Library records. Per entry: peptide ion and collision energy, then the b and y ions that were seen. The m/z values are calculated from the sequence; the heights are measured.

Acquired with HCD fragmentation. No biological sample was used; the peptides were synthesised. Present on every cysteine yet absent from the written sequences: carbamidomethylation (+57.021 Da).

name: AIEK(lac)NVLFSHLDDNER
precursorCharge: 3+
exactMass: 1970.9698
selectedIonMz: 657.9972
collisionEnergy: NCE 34
peak_mz: [985.433, 1132.502, 1245.586, 761.342, 648.258, 418.204, 898.401, 185.128, 533.231, 623.297, 987.551, 449.704, 175.119, 729.852, 493.220, 566.755, 894.432, 829.910, 1458.697, 672.831, 1344.654, 304.162]
i: [1.00, 0.98, 0.79, 0.67, 0.57, 0.53, 0.52, 0.51, 0.47, 0.43, 0.41, 0.40, 0.37, 0.30, 0.27, 0.26, 0.19, 0.16, 0.12, 0.11, 0.10, 0.05]
ion: ["y8", "y9", "y10", "y6", "y5", "y3", "y7", "b2", "y4", "y10(2+)", "b8", "y7(2+)", "y1", "y12(2+)", "y8(2+)", "y9(2+)", "y14(2+)", "y13(2+)", "y12", "y11(2+)", "y11", "y2"]

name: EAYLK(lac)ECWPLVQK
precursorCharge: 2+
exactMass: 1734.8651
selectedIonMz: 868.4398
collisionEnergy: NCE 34
peak_mz: [584.377, 364.150, 201.087, 275.171, 374.240, 770.456, 147.113, 477.234, 1249.556, 487.324]
i: [1.00, 0.42, 0.41, 0.30, 0.27, 0.25, 0.24, 0.06, 0.06, 0.05]
ion: ["y5", "b3", "b2", "y2", "y3", "y6", "y1", "b4", "b9", "y4"]

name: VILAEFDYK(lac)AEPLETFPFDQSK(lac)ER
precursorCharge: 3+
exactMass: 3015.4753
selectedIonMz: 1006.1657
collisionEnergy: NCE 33
peak_mz: [1078.516, 175.119, 719.368, 539.762, 1225.585, 213.160, 1326.632, 834.395, 981.464, 1455.675, 1665.812, 1421.689, 326.244, 613.296, 951.482, 1018.517, 1351.678, 591.310, 788.419, 833.410, 504.278]
i: [1.00, 0.25, 0.17, 0.17, 0.14, 0.14, 0.13, 0.13, 0.13, 0.09, 0.09, 0.09, 0.07, 0.06, 0.06, 0.05, 0.05, 0.05, 0.04, 0.04, 0.04]
ion: ["y8", "y1", "y5", "y8(2+)", "y9", "b2", "y10", "y6", "y7", "y11", "y13", "b23(2+)", "b3", "y9(2+)", "b8", "b17(2+)", "b11", "y4", "b7", "y13(2+)", "y3"]

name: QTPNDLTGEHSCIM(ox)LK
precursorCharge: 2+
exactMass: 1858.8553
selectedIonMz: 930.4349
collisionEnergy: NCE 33
peak_mz: [147.113, 407.232, 260.197, 230.114, 556.236, 520.316]
i: [1.00, 0.77, 0.72, 0.68, 0.37, 0.34]
ion: ["y1", "y3", "y2", "b2", "b5", "y4"]

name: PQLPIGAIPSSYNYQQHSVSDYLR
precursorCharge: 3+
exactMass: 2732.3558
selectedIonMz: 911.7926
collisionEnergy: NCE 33
peak_mz: [226.119, 339.203, 972.448, 175.119, 1943.888, 1395.665, 976.485, 839.426, 1104.543, 451.266, 1028.990, 288.203, 653.325, 1232.602, 677.398, 1509.708, 1093.019, 1198.088, 436.255]
i: [1.00, 0.79, 0.46, 0.44, 0.41, 0.31, 0.18, 0.17, 0.16, 0.16, 0.15, 0.12, 0.10, 0.09, 0.08, 0.08, 0.08, 0.07, 0.05]
ion: ["b2", "b3", "y16(2+)", "y1", "y16", "y11", "y8", "y7", "y9", "y3", "y17(2+)", "y2", "y5", "y10", "b7", "y12", "y19(2+)", "y21(2+)", "b4"]

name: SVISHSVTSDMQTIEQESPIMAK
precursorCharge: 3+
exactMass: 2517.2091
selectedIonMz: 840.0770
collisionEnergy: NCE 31
peak_mz: [1013.490, 1032.503, 1145.587, 349.190, 646.359, 559.327, 775.402, 147.113, 218.150, 903.460, 1144.530, 611.315, 507.249, 187.108, 710.383, 811.431, 1246.635, 1373.637, 1486.721, 1272.589, 280.167, 808.385, 462.274, 1374.693, 687.322, 300.192, 898.463, 524.283, 306.161, 1615.763, 980.452, 388.205, 936.936, 387.224]
i: [1.00, 0.82, 0.59, 0.55, 0.52, 0.51, 0.46, 0.44, 0.43, 0.40, 0.34, 0.30, 0.24, 0.23, 0.21, 0.20, 0.17, 0.15, 0.14, 0.12, 0.10, 0.08, 0.06, 0.06, 0.06, 0.05, 0.05, 0.05, 0.04, 0.04, 0.03, 0.03, 0.02, 0.01]
ion: ["b10", "y9", "y10", "y3", "y6", "y5", "y7", "y1", "y2", "y8", "b11", "b6", "b10(2+)", "b2", "b7", "b8", "y11", "b13", "b14", "b12", "y5(2+)", "b15(2+)", "y4", "y12", "b13(2+)", "b3", "b9", "b5", "b6(2+)", "b15", "b18(2+)", "y7(2+)", "b17(2+)", "b4"]

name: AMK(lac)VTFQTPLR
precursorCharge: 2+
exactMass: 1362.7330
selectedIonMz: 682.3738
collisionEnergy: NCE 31
peak_mz: [862.478, 403.201, 961.547, 761.430, 1161.663, 486.303, 614.362, 385.256, 203.085, 502.269, 302.162, 603.317, 646.855, 878.444, 381.219, 581.335, 481.277]
i: [1.00, 0.79, 0.68, 0.34, 0.20, 0.19, 0.16, 0.16, 0.13, 0.07, 0.02, 0.01, 0.01, 0.01, 0.01, 0.01, 0.01]
ion: ["y7", "b3", "y8", "y6", "y9", "y4", "y5", "y3", "b2", "b4", "b5(2+)", "b5", "y10(2+)", "b7", "y6(2+)", "y9(2+)", "y8(2+)"]

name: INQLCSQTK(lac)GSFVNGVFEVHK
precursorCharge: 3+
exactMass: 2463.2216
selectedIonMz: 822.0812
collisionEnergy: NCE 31
peak_mz: [284.172, 356.193, 929.484, 228.134, 1319.674, 1028.552, 815.441, 659.351, 383.240, 147.113, 810.923, 512.283, 760.399, 1202.583, 408.224, 469.277, 918.468, 1620.838, 1175.621, 631.830, 1519.790, 874.952, 1262.653, 976.980, 825.401, 379.713, 1176.076]
i: [1.00, 0.93, 0.83, 0.82, 0.69, 0.54, 0.41, 0.38, 0.29, 0.22, 0.19, 0.17, 0.14, 0.14, 0.13, 0.13, 0.13, 0.10, 0.09, 0.08, 0.06, 0.06, 0.05, 0.04, 0.03, 0.03, 0.01]
ion: ["y2", "b3", "y8", "b2", "y12", "y9", "y7", "y5", "y3", "y1", "y14(2+)", "y4", "y13(2+)", "b10", "y7(2+)", "b4", "y16(2+)", "y14", "y10", "y11(2+)", "y13", "y15(2+)", "y11", "b17(2+)", "b14(2+)", "y6(2+)", "y20(2+)"]

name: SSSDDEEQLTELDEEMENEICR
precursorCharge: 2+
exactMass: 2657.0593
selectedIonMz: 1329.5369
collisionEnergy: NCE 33
peak_mz: [1667.689, 1324.514, 691.319, 1437.599, 1566.641, 951.402, 1209.487, 175.119, 448.234, 335.150, 1080.445, 820.362, 577.276, 1780.773, 750.242, 878.301, 377.130]
i: [1.00, 0.88, 0.79, 0.78, 0.64, 0.60, 0.52, 0.51, 0.46, 0.43, 0.41, 0.37, 0.26, 0.25, 0.23, 0.19, 0.16]
ion: ["y13", "y10", "y5", "y11", "y12", "y7", "y9", "y1", "y3", "y2", "y8", "y6", "y4", "y14", "b7", "b8", "b4"]

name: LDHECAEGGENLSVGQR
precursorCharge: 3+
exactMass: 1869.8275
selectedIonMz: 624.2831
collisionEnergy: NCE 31
peak_mz: [546.299, 459.267, 360.199, 175.119, 659.383, 773.426, 495.220, 969.373, 1098.416, 855.330, 655.250, 726.288, 573.281, 912.352, 1212.459, 663.275, 485.190, 366.177, 902.469, 1016.512, 303.178, 330.195, 606.733, 549.711, 608.799, 363.647, 1325.543, 1145.555, 508.760, 879.379]
i: [1.00, 0.42, 0.36, 0.31, 0.28, 0.18, 0.14, 0.14, 0.11, 0.11, 0.11, 0.11, 0.09, 0.08, 0.08, 0.06, 0.05, 0.05, 0.04, 0.04, 0.03, 0.03, 0.03, 0.02, 0.02, 0.02, 0.01, 0.01, 0.01, 0.01]
ion: ["y5", "y4", "y3", "y1", "y6", "y7", "b4", "b9", "b10", "b7", "b5", "b6", "y11(2+)", "b8", "b11", "b12(2+)", "b9(2+)", "b3", "y8", "y10", "y2", "y6(2+)", "b11(2+)", "b10(2+)", "y12(2+)", "b6(2+)", "b12", "y11", "y10(2+)", "y16(2+)"]